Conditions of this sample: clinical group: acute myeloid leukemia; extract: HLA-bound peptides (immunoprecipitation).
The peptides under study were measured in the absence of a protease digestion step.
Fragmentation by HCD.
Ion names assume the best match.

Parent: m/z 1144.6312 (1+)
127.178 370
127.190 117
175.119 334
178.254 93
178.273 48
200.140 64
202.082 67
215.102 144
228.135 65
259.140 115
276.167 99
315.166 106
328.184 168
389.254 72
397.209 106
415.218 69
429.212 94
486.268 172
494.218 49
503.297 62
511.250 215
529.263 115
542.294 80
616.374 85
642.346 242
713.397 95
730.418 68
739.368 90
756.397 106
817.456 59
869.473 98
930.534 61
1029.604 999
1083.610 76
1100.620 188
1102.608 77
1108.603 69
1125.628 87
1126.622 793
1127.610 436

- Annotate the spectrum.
  175.119 is y1, 276.167 is y2, 389.254 is y3, 503.297 is y4, 616.374 is y5, 730.418 is y6, 817.456 is y7, 930.534 is y8, 1029.604 is y9, 215.102 is b2, 328.184 is b3, 415.218 is b4, 529.263 is b5, 642.346 is b6, 756.397 is b7, 869.473 is b8, 713.397 is y6-NH3, 511.250 is b5-H2O, 739.368 is b7-NH3, 1126.622 is prec-H2O, 1127.610 is prec-NH3, 200.140 is internal NI-CO, 202.082 is internal SN, 228.135 is internal NI, 315.166 is internal ISN, 429.212 is internal SNIN

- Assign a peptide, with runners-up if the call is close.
  DVISNINITR [0.99]

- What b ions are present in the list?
  b2, b3, b4, b5, b6, b7 and b8.

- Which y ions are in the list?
  y1, y2, y3, y4, y5, y6, y7, y8 and y9.

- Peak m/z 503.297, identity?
  The peak at m/z 503.297 is y4: the last 4 residues (NITR), charge 1+.